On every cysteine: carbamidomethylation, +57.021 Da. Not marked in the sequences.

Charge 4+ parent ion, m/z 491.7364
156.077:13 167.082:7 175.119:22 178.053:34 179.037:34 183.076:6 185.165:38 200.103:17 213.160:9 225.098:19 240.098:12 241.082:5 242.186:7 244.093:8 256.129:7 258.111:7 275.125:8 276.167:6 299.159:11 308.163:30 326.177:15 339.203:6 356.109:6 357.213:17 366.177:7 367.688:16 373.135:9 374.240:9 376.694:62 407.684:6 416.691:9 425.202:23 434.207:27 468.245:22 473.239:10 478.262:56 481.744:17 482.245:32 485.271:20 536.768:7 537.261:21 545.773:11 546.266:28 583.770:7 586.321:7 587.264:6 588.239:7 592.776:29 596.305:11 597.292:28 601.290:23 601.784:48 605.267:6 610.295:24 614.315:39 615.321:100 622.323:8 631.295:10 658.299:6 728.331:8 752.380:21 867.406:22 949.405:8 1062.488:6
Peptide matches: {"KLDQEMEQLN(-nh3)HHTTTR": "75%"}
Observed mass: 1962.916 Da
Peaks accounted for: y1 = 175.119 | int. QE-H2O = 240.098 | b2 = 242.186 | int. DQ = 244.093 | int. QE = 258.111 | int. HH = 275.125 | y2 = 276.167 | y5-H2O++ = 299.159 | y5++ = 308.163 | b3-H2O = 339.203 | b3 = 357.213 | y6-H2O++ = 367.688 | int. DQE = 373.135 | y6++ = 376.694 | y7-NH3++ = 416.691 | y7++ = 425.202 | b4-NH3 = 468.245 | y4 = 478.262 | y8++ = 481.744 | b4 = 485.271 | y9-H2O++ = 536.768 | y9-NH3++ = 537.261 | y9++ = 545.773 | a5 = 586.321 | b5-H2O = 596.305 | b5-NH3 = 597.292 | y10-H2O++ = 601.290 | y10-NH3++ = 601.784 | y10++ = 610.295 | b5 = 614.315 | y5 = 615.321 | b6-NH3 = 728.331 | y6 = 752.380

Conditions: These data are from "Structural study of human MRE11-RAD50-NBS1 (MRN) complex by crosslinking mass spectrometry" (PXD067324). Source organism: Homo sapiens. Crosslinking mass spectrometry of purified recombinant human MRE11-RAD50-NBS1 (MRN) complex bound to DNA in the presence of ATM, to support cryo-EM structural models of DNA end sensing. One crosslinked gel sample was injected twice with two stepped collision energy settings. Conditions of this sample: material: purified recombinant MRN complex with ATM and DNA; strain: Expi293F (expression host); treatment: BS3 crosslinking with 80 bp dsDNA, ATP and ATM; extract: in-gel trypsin digest. Digestion was done with trypsin. The instrument used was Orbitrap Exploris 480. Fragment peaks have been charge-reduced to 1+ wherever their charge could be determined.